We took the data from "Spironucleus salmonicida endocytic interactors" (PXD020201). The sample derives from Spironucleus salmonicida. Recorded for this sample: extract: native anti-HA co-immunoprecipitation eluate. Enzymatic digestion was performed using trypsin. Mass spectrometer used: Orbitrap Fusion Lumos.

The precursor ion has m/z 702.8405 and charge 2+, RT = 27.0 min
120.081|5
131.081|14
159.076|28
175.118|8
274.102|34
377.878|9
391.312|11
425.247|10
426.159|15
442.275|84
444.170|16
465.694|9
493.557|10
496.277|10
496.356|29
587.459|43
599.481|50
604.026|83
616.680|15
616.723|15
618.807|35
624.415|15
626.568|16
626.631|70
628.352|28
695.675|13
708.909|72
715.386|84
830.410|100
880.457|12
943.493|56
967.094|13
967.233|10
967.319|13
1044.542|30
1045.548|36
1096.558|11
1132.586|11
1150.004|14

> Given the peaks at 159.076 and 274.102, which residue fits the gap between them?
The distance between the peaks is 115.026, which fits the residue mass of aspartate (D), 115.027.

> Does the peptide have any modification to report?
No.

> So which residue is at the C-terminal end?
Arginine, symbol R.

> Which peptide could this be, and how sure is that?
SADSTLDSWPAVR
Confidence in the match: 0.99
Alternatives: -

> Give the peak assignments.
830.410  y7
715.386  y6
442.275  y4
943.493  y8
1045.548  y9 iso1
274.102  b3
1044.542  y9
159.076  b2
628.352  y5
444.170  b5-H2O
131.081  a2
425.247  y4-NH3
175.118  y1

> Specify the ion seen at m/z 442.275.
The ion at m/z 442.275 is y4, corresponding to the last 4 residues (PAVR), charge 1+.

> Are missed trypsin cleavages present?
No.

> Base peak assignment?
The peak at m/z 830.410 comes from y7, that is, the last 7 residues (DSWPAVR), charge 1+.